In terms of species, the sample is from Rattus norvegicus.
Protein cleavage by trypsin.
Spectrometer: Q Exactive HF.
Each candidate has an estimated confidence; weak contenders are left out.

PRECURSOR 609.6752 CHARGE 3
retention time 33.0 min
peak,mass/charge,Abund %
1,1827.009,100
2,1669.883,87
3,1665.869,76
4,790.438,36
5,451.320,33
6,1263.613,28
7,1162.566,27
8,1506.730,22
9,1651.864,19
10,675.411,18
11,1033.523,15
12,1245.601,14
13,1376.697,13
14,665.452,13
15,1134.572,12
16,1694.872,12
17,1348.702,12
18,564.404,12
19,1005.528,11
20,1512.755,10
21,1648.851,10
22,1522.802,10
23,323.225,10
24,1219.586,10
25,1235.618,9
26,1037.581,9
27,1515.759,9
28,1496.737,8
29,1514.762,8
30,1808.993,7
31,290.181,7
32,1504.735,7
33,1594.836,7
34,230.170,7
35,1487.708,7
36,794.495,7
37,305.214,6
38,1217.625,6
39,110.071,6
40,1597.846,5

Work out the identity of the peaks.
451.320,y1 +K[+304.2071]
564.404,y2 +I
665.452,y3 +T
794.495,y4 +E
1037.581,y6 +NE
675.411,b3 +[+304.2071]-RVD
790.438,b4 +D
1033.523,b6 +NE
1162.566,b7 +E
1263.613,b8 +T
1376.697,b9 +I
1348.702,y9-H2O
1245.601,b8-H2O
1005.528,a6
1134.572,a7
1235.618,a8
1827.009,p
305.214,tag ion

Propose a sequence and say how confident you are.
[+304.2071]-RVDDNEETIK[+304.2071]
Estimated confidence: 99%

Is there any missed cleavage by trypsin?
The sequence shows 1: after R1.

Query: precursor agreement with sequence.
Theoretical m/z = 609.6750, thus error = +0.4 ppm.